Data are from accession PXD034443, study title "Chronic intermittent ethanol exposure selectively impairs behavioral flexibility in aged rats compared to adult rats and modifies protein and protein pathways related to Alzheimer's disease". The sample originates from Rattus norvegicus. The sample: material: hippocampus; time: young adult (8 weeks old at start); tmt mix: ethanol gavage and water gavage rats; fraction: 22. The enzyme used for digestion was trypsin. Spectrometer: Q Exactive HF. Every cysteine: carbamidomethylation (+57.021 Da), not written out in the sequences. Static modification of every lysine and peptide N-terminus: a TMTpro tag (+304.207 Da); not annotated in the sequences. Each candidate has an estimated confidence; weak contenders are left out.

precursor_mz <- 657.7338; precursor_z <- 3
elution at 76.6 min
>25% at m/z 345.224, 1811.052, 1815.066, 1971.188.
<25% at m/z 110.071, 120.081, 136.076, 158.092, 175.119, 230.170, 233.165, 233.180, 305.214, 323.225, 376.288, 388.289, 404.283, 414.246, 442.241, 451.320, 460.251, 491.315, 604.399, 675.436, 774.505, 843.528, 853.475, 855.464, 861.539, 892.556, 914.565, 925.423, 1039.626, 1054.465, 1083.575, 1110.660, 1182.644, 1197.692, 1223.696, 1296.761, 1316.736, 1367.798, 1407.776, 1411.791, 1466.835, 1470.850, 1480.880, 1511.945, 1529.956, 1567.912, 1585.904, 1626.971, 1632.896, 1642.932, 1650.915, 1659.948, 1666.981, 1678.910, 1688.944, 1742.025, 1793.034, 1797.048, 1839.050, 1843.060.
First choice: VSLAVSAFKDGLR (near certain)
Mods: only the fixed ones; Calculated mass: 1970.1810 Da; Precursor mass error: -0.7 ppm; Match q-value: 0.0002; Protein: PHD finger protein 24 (Phf24, A0A8I6GMB9); Residues: 17-29; Organism: Rattus norvegicus; Neutral mass: 1970.180 Da; Order not fixed by the main ion series: G11-L12
What each peak is:
120.081 → immonium F
158.092 → y1-NH3
175.119 → y1
305.214 → intact tag
345.224 → y3
376.288 → a1
404.283 → b1
442.241 → y4-H2O
460.251 → y4
491.315 → b2
604.399 → b3
675.436 → b4
774.505 → b5
843.528 → b6-H2O
861.539 → b6
892.556 → y5
914.565 → b7-H2O
1039.626 → y6
1110.660 → y7
1197.692 → y8
1296.761 → y9
1367.798 → y10
1480.880 → y11
1511.945 → b9
1567.912 → y12
1626.971 → b10
1666.981 → b11-NH3
1971.188 → precursor